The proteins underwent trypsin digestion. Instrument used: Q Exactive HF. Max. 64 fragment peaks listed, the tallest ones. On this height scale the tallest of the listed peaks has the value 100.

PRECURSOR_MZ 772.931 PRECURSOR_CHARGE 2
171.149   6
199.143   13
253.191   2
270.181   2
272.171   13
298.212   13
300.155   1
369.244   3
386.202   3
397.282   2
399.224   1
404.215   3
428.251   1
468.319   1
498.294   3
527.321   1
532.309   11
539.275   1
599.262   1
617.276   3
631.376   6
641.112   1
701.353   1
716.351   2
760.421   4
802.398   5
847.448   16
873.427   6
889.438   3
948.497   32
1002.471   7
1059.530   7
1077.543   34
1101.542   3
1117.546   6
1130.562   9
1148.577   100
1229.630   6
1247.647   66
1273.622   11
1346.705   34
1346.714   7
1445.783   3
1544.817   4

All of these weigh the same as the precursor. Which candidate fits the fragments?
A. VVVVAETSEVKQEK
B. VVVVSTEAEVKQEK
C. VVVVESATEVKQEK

(A)
Count the b and y ions that match: 16 for A, 11 for B and 11 for C.

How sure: confident
Explained peaks: [(171.149, "a2"), (199.143, "b2"), (270.181, "internal VVA"), (298.212, "b3"), (300.155, "internal VAE"), (386.202, "y3-H2O"), (397.282, "b4"), (399.224, "internal VVAE"), (404.215, "y3"), (468.319, "b5"), (532.309, "y4"), (539.275, "y9²⁺"), (631.376, "y5"), (760.421, "y6"), (847.448, "y7"), (948.497, "y8"), (1059.530, "y9-H2O"), (1077.543, "y9"), (1130.562, "y10-H2O"), (1148.577, "y10"), (1229.630, "y11-H2O"), (1247.647, "y11"), (1346.714, "y12"), (1445.783, "y13")]
Probably co-isolated: KAEVVESTSGGLDPR/2 at m/z 772.90, with y2 272.171, b4 428.251, b5 527.321, y7 701.353, y9 889.438, y11 1117.546, b13 1273.622